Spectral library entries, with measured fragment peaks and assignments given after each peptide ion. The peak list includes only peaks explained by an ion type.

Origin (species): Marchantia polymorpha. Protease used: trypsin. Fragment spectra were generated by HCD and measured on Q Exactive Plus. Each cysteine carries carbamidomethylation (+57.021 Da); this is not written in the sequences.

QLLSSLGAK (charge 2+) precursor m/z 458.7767
101.07	7	a1
129.07	6	internal-GA
129.10	17	y1-H2O
130.09	12	y1-NH3
147.11	23	y1
200.14	2	y2-H2O
201.12	9	y2-NH3
214.15	37	a2
218.15	13	y2
224.14	25	b2-H2O
225.12	7	b2-NH3
242.15	10	b2
257.16	1	y3-H2O
258.14	2	y3-NH3
270.14	4	internal-LSS-H2O
275.17	32	y3
288.15	2	internal-LSS
329.18	2	internal-SLGA
337.22	5	b3-H2O
338.20	11	y7²⁺
345.18	3	internal-SSLG
355.23	5	b3
388.26	15	y4
424.25	2	b4-H2O
425.24	3	b4-NH3
449.77	97	precursor-H2O²⁺
475.29	28	y5
511.29	6	b5-H2O
529.30	2	b5
544.31	4	y6-H2O
562.32	100	y6
657.39	6	y7-H2O
675.40	78	y7
681.39	14	b7-H2O
682.38	2	b7-NH3
752.43	6	b8-H2O
788.49	8	y8
Confidence: 0.99

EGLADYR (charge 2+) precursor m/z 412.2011
102.06	8	a1
112.09	1	imm R-NH3
136.08	9	imm Y
143.12	6	internal-GL-CO
157.13	4	internal-LA-CO
158.09	2	y1-NH3
159.08	3	a2
169.06	13	b2-H2O
171.11	2	internal-GL
175.12	13	y1
185.13	3	internal-LA
187.07	10	b2
262.63	2	y4²⁺
282.14	17	b3-H2O
300.16	3	b3
319.17	1	y5²⁺
321.15	4	y2-NH3
338.18	100	y2
353.18	3	b4-H2O
435.20	1	y3-H2O
436.18	1	y3-NH3
453.21	42	y3
506.23	2	y4-H2O
524.25	49	y4
637.33	7	y5
694.35	7	y6
Confidence: 0.99